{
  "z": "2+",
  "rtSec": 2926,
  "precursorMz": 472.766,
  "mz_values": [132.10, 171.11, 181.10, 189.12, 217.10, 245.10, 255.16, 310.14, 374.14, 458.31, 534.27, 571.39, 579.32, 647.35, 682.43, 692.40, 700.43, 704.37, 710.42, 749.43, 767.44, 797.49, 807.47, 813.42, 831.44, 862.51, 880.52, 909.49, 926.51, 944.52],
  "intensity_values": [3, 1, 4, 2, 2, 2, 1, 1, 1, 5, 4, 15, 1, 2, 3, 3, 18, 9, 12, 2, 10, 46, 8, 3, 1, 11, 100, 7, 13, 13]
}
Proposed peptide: M[+15.9949]PELRLGL - near certain
Mods: oxidation on M1 | Matched intensity: 41% | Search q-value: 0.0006
Peak assignments: y1 at 132.10 | y2 at 189.12 | y4 at 458.31 | y5 at 571.39 | y6 at 700.43 | y7 at 797.49 | b2 at 245.10 | b3 at 374.14 | b7 at 813.42 | y2-H2O at 171.11 | y6-H2O at 682.43 | b2-CH4SO at 181.10 | b3-CH4SO at 310.14 | b5-CH4SO at 579.32 | b6-CH4SO at 692.40 | b7-CH4SO at 749.43 | a2 at 217.10 | precursor at 944.52

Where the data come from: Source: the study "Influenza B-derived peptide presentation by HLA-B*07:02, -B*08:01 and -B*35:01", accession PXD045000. The origin of the sample is Homo sapiens. Recorded for this sample: strain: C1R.B*07:02; material: B-lymphoblastoid cells; genotype: transfected with HLA-B*07:02; treatment: uninfected; extract: HLA class I peptides immunopurified with W6/32 antibody; fraction: pool 8. Enzyme: none (no digestion step). Data acquired on Q Exactive.